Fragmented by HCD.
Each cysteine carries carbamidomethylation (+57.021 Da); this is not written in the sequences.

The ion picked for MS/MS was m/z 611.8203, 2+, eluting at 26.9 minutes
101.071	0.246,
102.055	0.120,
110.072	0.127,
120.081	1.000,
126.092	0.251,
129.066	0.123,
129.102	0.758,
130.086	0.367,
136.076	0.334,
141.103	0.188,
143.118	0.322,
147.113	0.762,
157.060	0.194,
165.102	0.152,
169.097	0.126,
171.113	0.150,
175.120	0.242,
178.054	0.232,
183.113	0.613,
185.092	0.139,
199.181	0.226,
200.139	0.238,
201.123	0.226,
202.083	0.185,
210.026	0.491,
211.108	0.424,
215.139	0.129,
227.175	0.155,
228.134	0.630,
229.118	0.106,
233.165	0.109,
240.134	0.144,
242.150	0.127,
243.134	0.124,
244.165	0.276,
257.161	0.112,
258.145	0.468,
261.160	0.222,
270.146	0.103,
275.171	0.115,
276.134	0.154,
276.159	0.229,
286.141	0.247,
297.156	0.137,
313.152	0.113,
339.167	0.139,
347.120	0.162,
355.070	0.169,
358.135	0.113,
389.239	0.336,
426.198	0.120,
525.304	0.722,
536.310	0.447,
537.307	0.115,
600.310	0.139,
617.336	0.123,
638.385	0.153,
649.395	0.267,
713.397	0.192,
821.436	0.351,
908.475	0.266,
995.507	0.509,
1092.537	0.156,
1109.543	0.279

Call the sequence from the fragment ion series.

The 2+ precursor ion, m/z 611.8203, has neutral mass 1221.626 Da.

The y ladder begins at 19.018 (water plus a proton) and is read from the C-terminus:
y1 147.113: +128.095 = K
y2 276.159: +129.046 = E
y3 389.239: +113.080 = L/I
y4 536.310: +147.071 = F
y5 649.395: +113.085 = L/I
y7 821.436: +172.041 = a gap that may be D + G (this step gives no order)
y8 908.475: +87.039 = S
y9 995.507: +87.032 = S
y10 1109.543: +114.036 = N
Last y ion to whole peptide (MH+): 113.09 = L/I

Partial sequence: LNSS<172.041>LFLEK. Each L may be isoleucine.

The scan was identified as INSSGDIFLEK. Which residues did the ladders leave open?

The gap of 172.041 is GD, calculated 172.048.
Calculated mass 1221.624 Da; observed 1221.626 Da.

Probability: 0.99
Labelled peaks: 102.055 = immonium E, 120.081 = immonium F, 129.102 = y1-H2O, 130.086 = y1-NH3, 147.113 = y1, 200.139 = a2, 201.123 = int. DI-CO, 202.083 = int. NS, 211.108 = b2-NH3, 215.139 = int. LE-CO, 228.134 = b2, 229.118 = int. DI, 233.165 = int. IF-CO, 243.134 = int. LE, 258.145 = y2-H2O, 261.160 = int. IF, 276.159 = y2, 286.141 = int. GDI, 297.156 = b3-H2O, 347.120 = int. SSGD, 389.239 = y3, 536.310 = y4, 649.395 = y5, 821.436 = y7, 908.475 = y8, 995.507 = y9, 1092.537 = y10-NH3, 1109.543 = y10